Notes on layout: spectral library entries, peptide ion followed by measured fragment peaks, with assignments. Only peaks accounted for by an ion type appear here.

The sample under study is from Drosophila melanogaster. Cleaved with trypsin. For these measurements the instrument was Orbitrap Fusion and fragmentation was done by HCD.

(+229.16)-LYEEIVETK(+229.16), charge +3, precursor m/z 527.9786
764.403 : 10000 b4
606.366 : 4705 y3
477.323 : 4282 y2
877.488 : 3135 b5
635.360 : 2961 b3
376.276 : 2764 y1
705.435 : 1727 y4
736.408 : 1703 a4
588.356 : 1475 y3-H2O
230.170 : 1260 whole tag
506.318 : 1201 b2
343.254 : 981 b1
849.493 : 751 a5
201.123 : 443 internal VE-CO
687.424 : 402 y4-H2O
229.118 : 354 internal VE
976.556 : 317 b6
315.259 : 285 a1
239.165 : 190 y2++
459.313 : 163 y2-H2O
344.215 : 119 y4-H2O++
859.477 : 106 b5-H2O
746.392 : 101 b4-H2O
Estimated probability: 99%

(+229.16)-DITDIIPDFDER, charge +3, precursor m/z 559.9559
674.355 : 10000 b4
778.337 : 3906 y6
304.161 : 2961 y2
787.440 : 2861 b5
566.257 : 1525 y4
681.283 : 1152 y5
175.119 : 712 y1
213.087 : 515 internal PD
389.672 : 482 y6++
345.197 : 466 b1
458.281 : 436 b2
759.445 : 396 a5
475.182 : 368 internal PDFD
185.092 : 270 internal PD-CO
900.524 : 244 b6
761.310 : 205 y6-NH3
656.346 : 178 b4-H2O
541.318 : 168 b3-H2O
230.170 : 165 whole tag
287.135 : 160 y2-NH3
430.286 : 150 a2
419.188 : 144 y3
120.081 : 144 F immonium
360.155 : 128 internal PDF
402.162 : 110 y3-NH3
263.102 : 103 internal DF
286.151 : 101 y2-H2O
664.257 : 101 y5-NH3
Estimated probability: 99%

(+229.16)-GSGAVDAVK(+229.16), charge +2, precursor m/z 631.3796
230.170 : 10000 whole tag
716.378 : 9589 b6
546.381 : 6614 y3
376.276 : 5906 y1
787.416 : 3747 b7
502.282 : 2962 b4
886.484 : 2727 b8
661.409 : 2194 y4
601.351 : 1966 b5
475.344 : 1434 y2
474.287 : 1339 a4
760.477 : 1100 y5
287.191 : 1088 b1
374.224 : 1050 b2
622.375 : 950 prec-H2O++
431.245 : 948 b3
573.356 : 944 a5
888.536 : 822 y7
975.568 : 778 y8
Estimated probability: 99%

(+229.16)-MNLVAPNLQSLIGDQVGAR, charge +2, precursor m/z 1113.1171
230.170 : 10000 whole tag
687.405 : 9712 b4
588.337 : 9258 b3
530.304 : 8091 y5
475.253 : 7642 b2
758.443 : 6289 b5
560.342 : 6079 a3
1468.791 : 5635 y14 isotope
1539.828 : 4141 y15 isotope
1467.788 : 3728 y14
361.210 : 3313 b1
1538.824 : 2634 y15
175.119 : 2395 y1
333.215 : 1896 a1
659.410 : 1844 a4
702.353 : 1361 y7
1638.892 : 1244 y16 isotope
815.436 : 1168 y8
513.279 : 1144 y5-NH3
1015.549 : 959 y10
453.245 : 938 internal PNLQ
325.187 : 934 internal PNL
402.245 : 859 y4
447.258 : 844 a2
1637.892 : 839 y16
212.103 : 819 internal PN
158.092 : 814 y1-NH3
969.536 : 722 b7
286.150 : 699 y3-NH3
Estimated probability: 99%

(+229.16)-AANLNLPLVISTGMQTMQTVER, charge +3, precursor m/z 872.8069
713.414 : 10000 b5
826.498 : 9863 b6
230.170 : 7090 whole tag
211.144 : 3242 internal LP
486.287 : 2947 b3
175.119 : 2419 y1
599.370 : 2385 b4
1180.542 : 2289 y10
1369.625 : 2231 y12 isotope
183.149 : 2059 internal LP-CO
1036.635 : 1897 b8
1368.622 : 1858 y12
864.423 : 1665 y7
310.212 : 1588 internal PLV
1482.709 : 1364 y13 isotope
798.503 : 1307 a6
992.480 : 1119 y8
1123.522 : 1008 y9
1135.702 : 969 b9
1481.706 : 945 y13
504.277 : 912 y4
Estimated probability: 99%

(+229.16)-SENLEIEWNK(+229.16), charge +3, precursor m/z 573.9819
802.415 : 10000 b5
490.319 : 6138 y2
560.288 : 5752 b3
673.372 : 4578 b4
676.398 : 4417 y3
376.276 : 3289 y1
159.092 : 3230 W immonium
230.170 : 2947 whole tag
805.441 : 1862 y4
645.378 : 1807 a4
774.420 : 1608 a5
1044.542 : 1547 b7
915.500 : 1482 b6
446.245 : 1237 b2
473.292 : 881 y2-NH3
787.431 : 726 y4-H2O
330.189 : 704 y3-NH3++
918.526 : 595 y5
532.293 : 531 a3
243.134 : 516 internal LE
215.139 : 490 internal LE-CO
659.372 : 449 y3-NH3
317.202 : 430 b1
887.505 : 333 a6
785.388 : 267 b5-NH3
1016.547 : 265 a7
Estimated probability: 99%